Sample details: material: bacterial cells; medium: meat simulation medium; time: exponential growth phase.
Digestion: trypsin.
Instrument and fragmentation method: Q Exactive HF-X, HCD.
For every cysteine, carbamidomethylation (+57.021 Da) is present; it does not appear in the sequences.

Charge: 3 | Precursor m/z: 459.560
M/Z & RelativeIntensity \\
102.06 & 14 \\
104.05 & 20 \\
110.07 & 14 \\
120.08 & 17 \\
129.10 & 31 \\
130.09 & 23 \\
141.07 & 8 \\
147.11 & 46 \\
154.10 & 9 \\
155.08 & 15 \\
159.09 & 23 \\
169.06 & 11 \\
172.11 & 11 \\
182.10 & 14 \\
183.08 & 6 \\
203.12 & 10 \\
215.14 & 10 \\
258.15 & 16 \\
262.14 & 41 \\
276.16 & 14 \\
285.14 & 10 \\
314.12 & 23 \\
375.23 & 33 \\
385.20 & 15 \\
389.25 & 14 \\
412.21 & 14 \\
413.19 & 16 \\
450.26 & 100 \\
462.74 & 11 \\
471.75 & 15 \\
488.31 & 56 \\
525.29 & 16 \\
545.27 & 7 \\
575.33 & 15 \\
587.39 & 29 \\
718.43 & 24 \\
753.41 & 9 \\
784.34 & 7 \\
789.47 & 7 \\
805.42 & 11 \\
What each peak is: a(1) at 102.06, immonium H at 110.07, immonium F at 120.08, y(1)-18 at 129.10, y(1)-17 at 130.09, y(1) at 147.11, immonium W at 159.09, b(2)-18 at 169.06, y(2)-18 at 258.15, y(2) at 276.16, y(3) at 389.25, y(7)-18^2 at 462.74, y(7)^2 at 471.75, y(4) at 575.33, b(7)-18 at 784.34, y(6) at 805.42
ID: EGTFHTEWLEK 0.99
Mods: none
Chemical formula: C63H89N15O20
Theoretical neutral mass: 1375.6408 Da
Matched intensity: 36%
Backbone bonds with an ion: 6 of 10
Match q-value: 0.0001
From protein: 6-phosphogluconate dehydrogenase, decarboxylating (gndA, A0A1D2LDY5)
Location: 461-471
Protein's organism: Brochothrix thermosphacta
Residues the ladder does not order: E1-F4, T6-E7
Probable second peptide in the scan: QAMVLLDK, 2+, precursor 459.27. Ions: y(2) at 262.14, y(3) at 375.23, y(4) at 488.31, y(5) at 587.39, y(6) at 718.43, y(7) at 789.47